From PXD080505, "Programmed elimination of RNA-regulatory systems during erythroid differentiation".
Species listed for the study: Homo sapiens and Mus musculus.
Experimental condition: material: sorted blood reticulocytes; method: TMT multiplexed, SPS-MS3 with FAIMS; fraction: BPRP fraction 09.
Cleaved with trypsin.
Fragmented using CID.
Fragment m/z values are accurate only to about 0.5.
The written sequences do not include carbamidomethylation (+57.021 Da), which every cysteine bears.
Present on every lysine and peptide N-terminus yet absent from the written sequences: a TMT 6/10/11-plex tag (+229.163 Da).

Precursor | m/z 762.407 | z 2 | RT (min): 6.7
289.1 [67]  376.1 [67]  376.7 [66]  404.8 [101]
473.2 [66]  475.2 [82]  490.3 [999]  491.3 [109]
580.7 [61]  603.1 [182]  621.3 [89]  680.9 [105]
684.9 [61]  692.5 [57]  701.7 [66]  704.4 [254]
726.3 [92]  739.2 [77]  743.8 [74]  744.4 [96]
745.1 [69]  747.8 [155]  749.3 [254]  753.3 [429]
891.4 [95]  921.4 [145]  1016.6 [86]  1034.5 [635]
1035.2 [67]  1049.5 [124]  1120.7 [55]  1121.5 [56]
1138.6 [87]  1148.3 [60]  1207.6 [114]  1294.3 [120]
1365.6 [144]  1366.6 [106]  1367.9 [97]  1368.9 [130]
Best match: SSAQTAGSDNK
Conf.: secure, 99%
Elemental formula: C56[13C]8H108N16[15N]2O24
Monoisotopic mass: 1522.7993 Da
Species: Mus musculus
Neutral mass: 1522.799 Da
Order not fixed by the main ion series: S8-D9, N10-K11
Peaks accounted for: a1 at 289.1, y2-NH3 at 473.2, b3 at 475.2, y2 at 490.3, y2 isotope at 491.3, y4 at 692.5, b5 at 704.4, y5 at 749.3, prec-H2O 2+ at 753.3, y7 at 921.4, b9-H2O at 1016.6, b9 at 1034.5, y8 at 1049.5, y9 at 1120.7, y10 at 1207.6